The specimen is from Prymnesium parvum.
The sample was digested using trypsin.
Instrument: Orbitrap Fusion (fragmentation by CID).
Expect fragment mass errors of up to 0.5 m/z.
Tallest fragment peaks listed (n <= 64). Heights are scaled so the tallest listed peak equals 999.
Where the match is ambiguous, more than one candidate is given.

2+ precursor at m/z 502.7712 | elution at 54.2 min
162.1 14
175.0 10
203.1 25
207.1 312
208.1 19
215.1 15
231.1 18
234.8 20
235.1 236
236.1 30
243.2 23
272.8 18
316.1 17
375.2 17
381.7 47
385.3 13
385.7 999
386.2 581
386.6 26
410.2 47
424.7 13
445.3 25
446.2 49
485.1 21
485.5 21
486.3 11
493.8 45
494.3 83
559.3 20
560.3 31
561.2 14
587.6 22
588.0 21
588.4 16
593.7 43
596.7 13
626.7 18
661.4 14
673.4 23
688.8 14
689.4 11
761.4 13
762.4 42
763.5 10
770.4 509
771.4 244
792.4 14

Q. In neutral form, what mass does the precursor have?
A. (m/z − 1.00728) × 2 = 1003.528 Da.

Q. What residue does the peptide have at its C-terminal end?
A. The residue is lysine (K).

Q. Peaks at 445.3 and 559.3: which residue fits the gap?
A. Gap 114.0: asparagine (N), residue mass 114.0.

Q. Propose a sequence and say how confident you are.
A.
- SFPLNPTTK, 0.99

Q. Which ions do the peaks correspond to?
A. {"a2": 207.1, "b2": 235.1, "y7^2+": 385.7, "b4": 445.3, "y4": 446.2, "parent-H2O^2+": 493.8, "b5": 559.3, "y5": 560.3, "y5 isotope": 561.2, "y6": 673.4, "y7": 770.4, "y7 isotope": 771.4}

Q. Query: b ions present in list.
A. b2, b4 and b5.

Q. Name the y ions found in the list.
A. y4, y5, y6 and y7.

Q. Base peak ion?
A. It is y7^2+ at m/z 385.7: the last 7 residues (PLNPTTK), charge 2+.

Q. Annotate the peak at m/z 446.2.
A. mz=446.2; ion=y4; description=the last 4 residues (PTTK), charge 1+